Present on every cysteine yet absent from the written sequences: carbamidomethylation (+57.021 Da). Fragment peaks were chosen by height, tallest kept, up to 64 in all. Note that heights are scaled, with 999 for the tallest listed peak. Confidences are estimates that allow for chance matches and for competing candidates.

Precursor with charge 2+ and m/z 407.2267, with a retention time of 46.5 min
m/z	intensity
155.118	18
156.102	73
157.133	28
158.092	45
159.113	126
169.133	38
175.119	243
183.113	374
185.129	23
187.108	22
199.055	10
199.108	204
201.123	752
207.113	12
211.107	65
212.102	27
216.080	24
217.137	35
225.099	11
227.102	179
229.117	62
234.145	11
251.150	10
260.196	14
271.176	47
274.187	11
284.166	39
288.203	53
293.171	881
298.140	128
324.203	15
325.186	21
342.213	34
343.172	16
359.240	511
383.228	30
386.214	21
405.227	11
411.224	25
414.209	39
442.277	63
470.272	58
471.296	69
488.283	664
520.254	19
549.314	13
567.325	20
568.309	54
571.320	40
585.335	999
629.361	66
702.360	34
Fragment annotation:
AI-CO internal: 157.13
y1-NH3: 158.09
y1: 175.12
AI internal: 185.13
PE-CO internal: 199.11
a2: 201.12
b2-H2O: 211.11
PE internal: 227.10
b2: 229.12
y2-NH3: 271.18
y5-H2O++: 284.17
y2: 288.20
y5++: 293.17
PEA internal: 298.14
y3-NH3: 342.21
y3: 359.24
PEAI internal: 411.22
y4-H2O: 470.27
y4: 488.28
y5-H2O: 567.33
y5-NH3: 568.31
y5: 585.34
Hits:
- EVPEAIR, fairly confident, 85%
PTMs: none; Formula: C35H60N10O12; Error: -0.5 ppm; Backbone bonds with an ion: 5 of 6; Observed mass: 812.439 Da

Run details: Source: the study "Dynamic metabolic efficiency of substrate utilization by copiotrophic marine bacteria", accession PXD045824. The study covers Alteromonas macleodii and Ruegeria pomeroyi DSS-3. Sample conditions: strain: DSS-3; material: cells; medium: acetate. Protein cleavage by trypsin. The instrument in this experiment was Orbitrap Fusion.